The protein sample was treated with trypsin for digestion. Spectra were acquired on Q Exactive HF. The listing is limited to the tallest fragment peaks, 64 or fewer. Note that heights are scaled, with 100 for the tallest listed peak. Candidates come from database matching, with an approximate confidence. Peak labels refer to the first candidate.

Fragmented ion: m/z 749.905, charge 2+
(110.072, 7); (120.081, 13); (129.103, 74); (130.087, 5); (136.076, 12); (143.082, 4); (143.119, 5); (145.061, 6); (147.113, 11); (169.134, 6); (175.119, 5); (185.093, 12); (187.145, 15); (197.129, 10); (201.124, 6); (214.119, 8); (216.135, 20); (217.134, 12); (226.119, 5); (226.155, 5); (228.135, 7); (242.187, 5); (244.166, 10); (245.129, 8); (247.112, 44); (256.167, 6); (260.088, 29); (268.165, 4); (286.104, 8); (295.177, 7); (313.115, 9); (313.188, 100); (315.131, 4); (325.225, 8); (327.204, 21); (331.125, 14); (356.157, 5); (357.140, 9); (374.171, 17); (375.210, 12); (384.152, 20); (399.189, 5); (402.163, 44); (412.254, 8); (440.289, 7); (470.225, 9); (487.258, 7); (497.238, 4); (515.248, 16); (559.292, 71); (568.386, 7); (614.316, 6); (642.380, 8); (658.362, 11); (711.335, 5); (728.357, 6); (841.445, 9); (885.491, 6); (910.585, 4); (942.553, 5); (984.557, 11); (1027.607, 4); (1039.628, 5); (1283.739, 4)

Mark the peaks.
247.11,y(2) +PM
375.21,y(3) +K
559.29,y(5) +PS
658.36,y(6) +V
885.49,y(8) +NL
984.56,y(9) +V
145.06,b(2) +SG
260.09,b(3) +D
331.13,b(4) +A
402.16,b(5) +A
515.25,b(6) +I
614.32,b(7) +V
728.36,b(8) +N
841.45,b(9) +L
313.12,b(4)-H2O
384.15,b(5)-H2O
497.24,b(6)-H2O
711.34,b(8)-NH3
374.17,a(5)
256.17,int. AAI
295.18,int. PSK-H2O
313.19,int. PSK
315.13,int. GDAA
327.20,int. IVN
412.25,int. VPSK
440.29,int. IVNL

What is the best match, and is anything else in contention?
SGDAAIVNLVPSKPM - 0.99

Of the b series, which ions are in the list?
b2, b3, b4, b5, b6, b7, b8 and b9.